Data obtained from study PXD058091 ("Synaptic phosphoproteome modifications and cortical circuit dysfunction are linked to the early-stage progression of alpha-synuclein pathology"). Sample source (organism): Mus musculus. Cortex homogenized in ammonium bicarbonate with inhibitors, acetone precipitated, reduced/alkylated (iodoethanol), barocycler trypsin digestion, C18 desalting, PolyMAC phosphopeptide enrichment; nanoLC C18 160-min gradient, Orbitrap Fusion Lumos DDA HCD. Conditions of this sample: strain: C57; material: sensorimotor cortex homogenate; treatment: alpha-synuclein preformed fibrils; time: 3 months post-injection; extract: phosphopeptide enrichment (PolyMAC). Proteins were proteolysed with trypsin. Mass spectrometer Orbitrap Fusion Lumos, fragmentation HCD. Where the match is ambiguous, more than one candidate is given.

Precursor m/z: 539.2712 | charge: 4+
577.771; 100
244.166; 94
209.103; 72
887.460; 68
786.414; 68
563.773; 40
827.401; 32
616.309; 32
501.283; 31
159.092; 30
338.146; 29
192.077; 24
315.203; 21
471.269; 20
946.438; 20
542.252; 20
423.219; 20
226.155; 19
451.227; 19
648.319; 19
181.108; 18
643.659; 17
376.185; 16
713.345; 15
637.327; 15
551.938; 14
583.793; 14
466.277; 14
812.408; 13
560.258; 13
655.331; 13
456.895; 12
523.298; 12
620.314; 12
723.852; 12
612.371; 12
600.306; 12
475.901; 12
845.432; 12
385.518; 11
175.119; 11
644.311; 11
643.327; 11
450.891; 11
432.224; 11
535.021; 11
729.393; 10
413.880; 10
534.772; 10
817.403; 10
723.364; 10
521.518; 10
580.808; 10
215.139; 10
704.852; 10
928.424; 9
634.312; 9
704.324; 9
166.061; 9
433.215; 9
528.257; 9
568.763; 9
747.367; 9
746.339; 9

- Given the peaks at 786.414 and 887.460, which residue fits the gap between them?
  Subtraction gives 101.046, which matches the residue mass of threonine (T) (101.048).

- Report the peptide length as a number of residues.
  19 residues long.

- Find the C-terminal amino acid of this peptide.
  Lysine, K.

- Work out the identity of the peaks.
  y2 +PK 244.166 | y3 +A 315.203 | y4 +W 501.283 | y5 +D 616.309 | y6 +I 729.393 | y7 +G 786.414 | y8 +T 887.460 | y12++ 655.331 | y18++++ 521.518 | b2 +AH 209.103 | b3 +E 338.146 | b4 +L 451.227 | b7 +KEH 845.432 | b7++ 423.219 | b10++ +N[Deamidated]GH 577.771 | b10+++ 385.518 | b11++ +I 634.312 | b12+++ +T 456.895 | b13++ +G 713.345 | b13+++ 475.901 | b15++ +ID 827.401 | b15+++ 551.938 | y2-H2O 226.155 | b4-H2O 433.215 | b10-H2O++ 568.763 | a2 181.108 | prec-H2O++++ 534.772 | prec-NH3++++ 535.021 | internal-IT 215.139 | Imm-W 159.092

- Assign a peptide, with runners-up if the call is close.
  AHELKEHN[Deamidated]GHITGIDWAPK
Confidence: 0.95